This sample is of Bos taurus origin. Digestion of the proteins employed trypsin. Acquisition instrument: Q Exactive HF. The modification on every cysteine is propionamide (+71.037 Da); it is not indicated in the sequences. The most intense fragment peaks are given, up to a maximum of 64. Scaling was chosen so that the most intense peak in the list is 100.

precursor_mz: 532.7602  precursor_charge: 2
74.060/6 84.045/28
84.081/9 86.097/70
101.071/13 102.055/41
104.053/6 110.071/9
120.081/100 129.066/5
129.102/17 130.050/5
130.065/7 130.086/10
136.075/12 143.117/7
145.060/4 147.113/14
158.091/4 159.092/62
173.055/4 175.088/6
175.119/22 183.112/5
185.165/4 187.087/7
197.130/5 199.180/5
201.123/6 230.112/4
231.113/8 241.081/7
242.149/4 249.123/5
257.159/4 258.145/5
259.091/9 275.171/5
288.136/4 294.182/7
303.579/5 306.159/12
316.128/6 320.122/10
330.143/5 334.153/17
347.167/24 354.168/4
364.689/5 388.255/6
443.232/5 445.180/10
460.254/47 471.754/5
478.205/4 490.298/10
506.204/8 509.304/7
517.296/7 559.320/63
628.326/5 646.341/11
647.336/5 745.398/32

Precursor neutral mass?
A neutral mass of 1063.506 Da follows from (m/z − 1.00728) × 2.

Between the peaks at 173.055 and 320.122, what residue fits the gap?
They sit 147.067 apart, and that matches phenylalanine (F) (residue mass 147.068).

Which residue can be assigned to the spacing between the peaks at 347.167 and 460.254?
Gap: 113.087 | Match: leucine or isoleucine (L/I) | Residue mass: 113.084

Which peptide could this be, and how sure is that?
GDFWVLGDR, 99%

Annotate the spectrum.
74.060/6 [?] 84.045/28 [?]
84.081/9 [?] 86.097/70 [imm. L/I]
101.071/13 [?] 102.055/41 [?]
104.053/6 [?] 110.071/9 [?]
120.081/100 [imm. F] 129.066/5 [?]
129.102/17 [?] 130.050/5 [?]
130.065/7 [?] 130.086/10 [?]
136.075/12 [?] 143.117/7 [?]
145.060/4 [a2] 147.113/14 [?]
158.091/4 [y1-NH3] 159.092/62 [imm. W]
173.055/4 [b2] 175.088/6 [?]
175.119/22 [y1] 183.112/5 [?]
185.165/4 [?] 187.087/7 [?]
197.130/5 [?] 199.180/5 [?]
201.123/6 [?] 230.112/4 [?]
231.113/8 [?] 241.081/7 [?]
242.149/4 [?] 249.123/5 [?]
257.159/4 [?] 258.145/5 [?]
259.091/9 [?] 275.171/5 [?]
288.136/4 [?] 294.182/7 [?]
303.579/5 [?] 306.159/12 [int. FW-CO]
316.128/6 [?] 320.122/10 [b3]
330.143/5 [y3-NH3] 334.153/17 [int. FW]
347.167/24 [y3] 354.168/4 [?]
364.689/5 [y6-NH3++] 388.255/6 [?]
443.232/5 [?] 445.180/10 [?]
460.254/47 [y4] 471.754/5 [?]
478.205/4 [a4] 490.298/10 [?]
506.204/8 [b4] 509.304/7 [?]
517.296/7 [?] 559.320/63 [y5]
628.326/5 [?] 646.341/11 [?]
647.336/5 [?] 745.398/32 [y6]

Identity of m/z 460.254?
That peak, m/z 460.254, is y4: the last 4 residues (LGDR), charge 1+.

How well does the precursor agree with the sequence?
The m/z calculates to 532.7616, so the error is -2.7 ppm.